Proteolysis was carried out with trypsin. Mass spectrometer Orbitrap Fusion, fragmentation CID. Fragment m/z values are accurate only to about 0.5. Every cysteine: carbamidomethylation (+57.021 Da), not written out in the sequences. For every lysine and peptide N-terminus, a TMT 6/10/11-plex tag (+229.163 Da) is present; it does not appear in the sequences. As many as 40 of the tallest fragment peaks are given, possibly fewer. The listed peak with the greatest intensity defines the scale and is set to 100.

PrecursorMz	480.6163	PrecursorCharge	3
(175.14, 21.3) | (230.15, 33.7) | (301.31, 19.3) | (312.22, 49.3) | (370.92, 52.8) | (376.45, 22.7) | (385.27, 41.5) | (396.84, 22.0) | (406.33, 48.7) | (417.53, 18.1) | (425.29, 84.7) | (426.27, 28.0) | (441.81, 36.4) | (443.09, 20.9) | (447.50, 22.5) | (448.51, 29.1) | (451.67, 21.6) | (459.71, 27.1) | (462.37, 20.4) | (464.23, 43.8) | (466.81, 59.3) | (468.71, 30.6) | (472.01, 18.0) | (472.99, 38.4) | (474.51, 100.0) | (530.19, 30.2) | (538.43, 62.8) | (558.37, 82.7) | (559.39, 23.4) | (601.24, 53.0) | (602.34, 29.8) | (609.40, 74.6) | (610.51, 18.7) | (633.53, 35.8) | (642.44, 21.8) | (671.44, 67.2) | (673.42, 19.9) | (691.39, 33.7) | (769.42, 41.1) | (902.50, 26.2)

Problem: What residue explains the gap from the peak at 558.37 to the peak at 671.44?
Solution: The match is leucine or isoleucine (L/I): gap 113.07, residue mass 113.08.

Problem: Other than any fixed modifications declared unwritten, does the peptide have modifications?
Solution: No.

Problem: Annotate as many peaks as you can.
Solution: y_1 175.14; y_2 312.22; y_3 425.29; y_4 538.43; y_5 609.40; y_6 769.42; y_6²⁺ 385.27; y_7²⁺ 441.81; b_4 558.37; b_5 671.44; b_7 902.50; b_7²⁺ 451.67; b_10²⁺ 633.53; y_3 M+1 426.27; b_4 M+1 559.39; y_5 M+1 610.51

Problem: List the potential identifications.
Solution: SGLALCAIIHR - 99%

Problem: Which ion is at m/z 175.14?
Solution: Peak at m/z 175.14, assigned y_1: the last residue (R), charge 1+.

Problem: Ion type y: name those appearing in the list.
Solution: y1, y2, y3, y4, y5, y6 and y7.